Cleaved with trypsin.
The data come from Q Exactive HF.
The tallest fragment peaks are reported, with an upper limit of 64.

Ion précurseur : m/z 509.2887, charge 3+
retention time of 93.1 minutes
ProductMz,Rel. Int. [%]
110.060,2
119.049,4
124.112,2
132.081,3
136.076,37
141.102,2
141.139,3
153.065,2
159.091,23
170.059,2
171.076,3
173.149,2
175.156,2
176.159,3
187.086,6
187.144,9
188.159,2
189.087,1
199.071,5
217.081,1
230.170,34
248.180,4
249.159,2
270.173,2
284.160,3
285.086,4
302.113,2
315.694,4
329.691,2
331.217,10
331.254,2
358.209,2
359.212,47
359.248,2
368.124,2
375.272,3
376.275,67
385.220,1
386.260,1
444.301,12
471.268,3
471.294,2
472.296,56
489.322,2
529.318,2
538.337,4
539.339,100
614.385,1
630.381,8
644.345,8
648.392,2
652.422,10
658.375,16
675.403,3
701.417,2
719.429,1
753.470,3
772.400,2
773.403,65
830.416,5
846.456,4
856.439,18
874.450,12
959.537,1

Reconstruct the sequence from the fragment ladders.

At charge 3+, a precursor m/z of 509.2887 gives a neutral mass of 1524.844 Da.

y series, C-terminal end first, starting from the mass of water plus a proton (19.018):
y1 376.275: +357.257 = K(+229.16)
y2 539.339: +163.064 = Y
y3 652.422: +113.083 = L/I
y4 753.470: +101.048 = T
From the end of the y ladder to the whole peptide (MH+): 772.38 = a stretch that the mass alone does not identify

b series, reading in from the N-terminus, initial value a proton (1.007):
b1 359.212: +358.205 = E with the terminal +229.16
b2 472.296: +113.084 = L/I
b3 658.375: +186.079 = W
b4 773.403: +115.028 = D
b5 874.450: +101.047 = T
From the last b ion to the whole peptide (MH+, less water): 633.39 = a stretch that the mass alone does not identify

The matching peptide is [TMT6plex]-ELWDTLYK[TMT6plex]; 1524.859 Da is its calculated mass. These steps cannot tell L from I.

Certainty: almost certain
Annotation:
- imm(Y), 136.076
- imm(W), 159.091
- int. DT-CO, 189.087
- int. DT-H2O, 199.071
- int. DT, 217.081
- whole tag, 230.170
- y2 2+, 270.173
- int. WD, 302.113
- a1, 331.217
- b1, 359.212
- y1-NH3, 359.248
- y1, 376.275
- a2, 444.301
- b2, 472.296
- y2, 539.339
- a3, 630.381
- y3, 652.422
- b3, 658.375
- y4, 753.470
- b4, 773.403
- a5, 846.456
- b5-H2O, 856.439
- b5, 874.450